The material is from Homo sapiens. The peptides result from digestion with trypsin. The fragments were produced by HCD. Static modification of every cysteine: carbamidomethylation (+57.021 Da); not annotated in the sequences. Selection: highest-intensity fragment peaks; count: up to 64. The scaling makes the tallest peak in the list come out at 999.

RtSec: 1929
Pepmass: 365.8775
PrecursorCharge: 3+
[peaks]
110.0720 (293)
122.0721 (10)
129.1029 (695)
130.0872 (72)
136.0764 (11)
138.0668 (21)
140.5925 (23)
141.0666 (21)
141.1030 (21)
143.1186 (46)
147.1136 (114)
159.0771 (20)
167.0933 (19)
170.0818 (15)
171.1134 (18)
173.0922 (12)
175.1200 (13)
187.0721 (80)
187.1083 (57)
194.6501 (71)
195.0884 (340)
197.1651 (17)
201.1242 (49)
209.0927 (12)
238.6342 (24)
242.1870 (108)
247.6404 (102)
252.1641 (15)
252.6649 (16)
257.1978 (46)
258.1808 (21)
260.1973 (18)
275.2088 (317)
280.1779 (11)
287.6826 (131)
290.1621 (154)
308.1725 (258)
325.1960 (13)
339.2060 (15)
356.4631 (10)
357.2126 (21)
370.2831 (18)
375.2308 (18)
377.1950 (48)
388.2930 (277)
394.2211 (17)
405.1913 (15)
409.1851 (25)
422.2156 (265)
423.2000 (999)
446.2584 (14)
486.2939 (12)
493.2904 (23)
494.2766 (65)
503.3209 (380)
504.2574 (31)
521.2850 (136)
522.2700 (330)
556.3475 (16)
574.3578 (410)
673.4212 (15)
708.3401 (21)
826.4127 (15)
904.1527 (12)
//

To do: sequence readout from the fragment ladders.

With a charge of 3+, the precursor at m/z 365.8775 amounts to 1094.611 Da as a neutral molecule.

y series, read from the C-terminus, starting from water plus a proton (19.018):
y1 147.1136: +128.0958 = K
y2 275.2088: +128.0952 = K
y3 388.2930: +113.0842 = L/I
y4 503.3209: +115.0279 = D
y5 574.3578: +71.0369 = A
y6 673.4212: +99.0634 = V
Going from the last y ion to the whole peptide (MH+): 422.20 = a stretch of undetermined residues

b-ion series, N-terminus onward, starting at 1.007 (a proton):
b2 195.0884: +194.0811 = possibly G + H
b3 308.1725: +113.0841 = L/I
b4 423.2000: +115.0275 = a mass that would fit D
b5 522.2700: +99.0700 = V
b? 708.3401: +186.0701 = possibly W, or A + D, or E + G
Step from the final b ion to the whole peptide (MH+ - H2O): 369.27 = a stretch of undetermined residues

Result: [194.0811 Da]L[115.0275 Da]VADLKK, incomplete where a mass is shown. Leu and Ile weigh the same, so both are written L.

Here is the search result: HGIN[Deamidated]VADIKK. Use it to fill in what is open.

HG weighs 194.080, for the gap of 194.0811.
N[Deamidated] weighs 115.027, for the gap of 115.0275.
Peptide mass: 1094.608 Da (calculated).

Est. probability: 0.99
Peaks accounted for:
110.07 imm H
129.10 y(1)-H2O
130.09 y(1)-NH3
143.12 GI-CO internal
147.11 y(1)
159.08 AD-CO internal
167.09 a(2)
171.11 GI internal
187.07 AD internal
194.65 y(3) 2+
195.09 b(2)
242.19 IK internal
252.16 y(4) 2+
257.20 y(2)-H2O
258.18 y(2)-NH3
275.21 y(2)
280.18 a(3)
287.68 y(5) 2+
290.16 b(3)-H2O
308.17 b(3)
357.21 DIK internal
370.28 y(3)-H2O
388.29 y(3)
405.19 b(4)-H2O
423.20 b(4)
486.29 y(4)-NH3
494.28 a(5)
503.32 y(4)
504.26 b(5)-H2O
522.27 b(5)
556.35 y(5)-H2O
574.36 y(5)
673.42 y(6)
708.34 b(7)